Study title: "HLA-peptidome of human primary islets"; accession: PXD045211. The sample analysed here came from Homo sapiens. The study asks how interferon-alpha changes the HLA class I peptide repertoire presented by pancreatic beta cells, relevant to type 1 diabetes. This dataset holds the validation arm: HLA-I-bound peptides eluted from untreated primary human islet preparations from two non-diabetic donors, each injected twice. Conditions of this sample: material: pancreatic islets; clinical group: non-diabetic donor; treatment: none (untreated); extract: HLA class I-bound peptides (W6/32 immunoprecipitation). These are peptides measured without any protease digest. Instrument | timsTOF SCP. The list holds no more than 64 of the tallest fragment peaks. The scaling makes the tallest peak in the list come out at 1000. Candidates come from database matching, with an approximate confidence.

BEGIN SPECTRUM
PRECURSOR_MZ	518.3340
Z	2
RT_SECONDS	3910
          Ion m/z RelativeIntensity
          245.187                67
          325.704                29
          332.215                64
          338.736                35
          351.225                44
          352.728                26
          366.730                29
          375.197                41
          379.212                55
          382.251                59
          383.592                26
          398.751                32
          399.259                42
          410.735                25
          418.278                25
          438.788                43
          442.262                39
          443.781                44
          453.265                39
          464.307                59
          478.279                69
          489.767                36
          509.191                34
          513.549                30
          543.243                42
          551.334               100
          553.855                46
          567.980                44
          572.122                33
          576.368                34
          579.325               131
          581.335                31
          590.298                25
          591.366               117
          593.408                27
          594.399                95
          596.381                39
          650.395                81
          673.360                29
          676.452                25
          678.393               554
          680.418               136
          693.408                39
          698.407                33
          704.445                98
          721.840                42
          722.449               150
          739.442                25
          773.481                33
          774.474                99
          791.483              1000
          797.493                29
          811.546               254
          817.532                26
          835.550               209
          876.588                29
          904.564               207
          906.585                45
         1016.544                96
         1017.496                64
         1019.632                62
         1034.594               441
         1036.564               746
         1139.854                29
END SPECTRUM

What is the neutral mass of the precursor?
With 1.00728 as the proton mass, (m/z − 1.00728) × 2 = 1034.653 Da.

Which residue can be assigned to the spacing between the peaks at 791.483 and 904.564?
A gap of 113.081 fits leucine or isoleucine (L/I), residue mass 113.084.

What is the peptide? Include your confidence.
SLLQHVLLL 99%

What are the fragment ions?
245.187 y2, 379.212 int. LQH, 418.278 y7++, 442.262 b4, 443.781 b8-H2O++, 478.279 int. LQHV, 551.334 a5, 579.325 b5, 594.399 y5, 650.395 a6, 678.393 b6, 722.449 y6, 773.481 b7-H2O, 791.483 b7, 835.550 y7, 904.564 b8

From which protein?
Histone deacetylase 5 (HDAC5, Q9UQL6), residues 443 to 451.

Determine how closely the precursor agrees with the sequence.
Against the calculated m/z of 518.3317, the error is +4.5 ppm.